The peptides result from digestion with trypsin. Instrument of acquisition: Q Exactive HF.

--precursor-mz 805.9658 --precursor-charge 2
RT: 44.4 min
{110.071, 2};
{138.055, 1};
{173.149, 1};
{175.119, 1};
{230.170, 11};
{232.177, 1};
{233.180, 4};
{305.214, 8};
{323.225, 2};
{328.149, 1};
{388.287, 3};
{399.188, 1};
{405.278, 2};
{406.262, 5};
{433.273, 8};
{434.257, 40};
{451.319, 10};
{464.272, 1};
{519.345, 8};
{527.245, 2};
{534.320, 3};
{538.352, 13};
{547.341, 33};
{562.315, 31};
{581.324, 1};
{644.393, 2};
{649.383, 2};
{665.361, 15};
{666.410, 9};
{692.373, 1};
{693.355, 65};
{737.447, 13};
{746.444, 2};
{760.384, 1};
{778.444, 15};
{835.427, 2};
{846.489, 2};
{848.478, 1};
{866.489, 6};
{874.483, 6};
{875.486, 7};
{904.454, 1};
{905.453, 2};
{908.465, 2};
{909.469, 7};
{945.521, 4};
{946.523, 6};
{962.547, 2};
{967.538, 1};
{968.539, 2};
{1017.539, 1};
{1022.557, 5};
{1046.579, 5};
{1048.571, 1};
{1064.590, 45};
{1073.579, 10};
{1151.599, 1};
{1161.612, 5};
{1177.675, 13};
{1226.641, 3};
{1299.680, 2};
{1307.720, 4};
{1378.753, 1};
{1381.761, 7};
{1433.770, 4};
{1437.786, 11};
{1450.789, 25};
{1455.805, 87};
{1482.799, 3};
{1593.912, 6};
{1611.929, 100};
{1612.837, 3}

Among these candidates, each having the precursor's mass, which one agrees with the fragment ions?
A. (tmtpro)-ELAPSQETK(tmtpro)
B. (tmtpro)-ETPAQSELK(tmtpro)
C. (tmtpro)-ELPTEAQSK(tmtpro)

The peptide is (tmtpro)-ELPTEAQSK(tmtpro) (C). Tally of matched b and y ions: 5 for A, 3 for B and 14 for C.

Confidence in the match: 99%
What each peak is:
  1064.590 y_7
  434.257 b_1
  547.341 b_2
  538.352 y_2
  737.447 y_4
  1177.675 y_8
  1073.579 b_7
  451.319 y_1
  666.410 y_3
  519.345 a_2
  305.214 tag ion
  866.489 y_5
  874.483 b_5
  1046.579 y_7-18
  406.262 a_1
  945.521 b_6
  846.489 a_5
  649.383 y_3-17
  644.393 b_3
  527.245 int PTEAQ
  967.538 y_6
  399.188 int PTEA
  848.478 y_5-18
  328.149 int PTE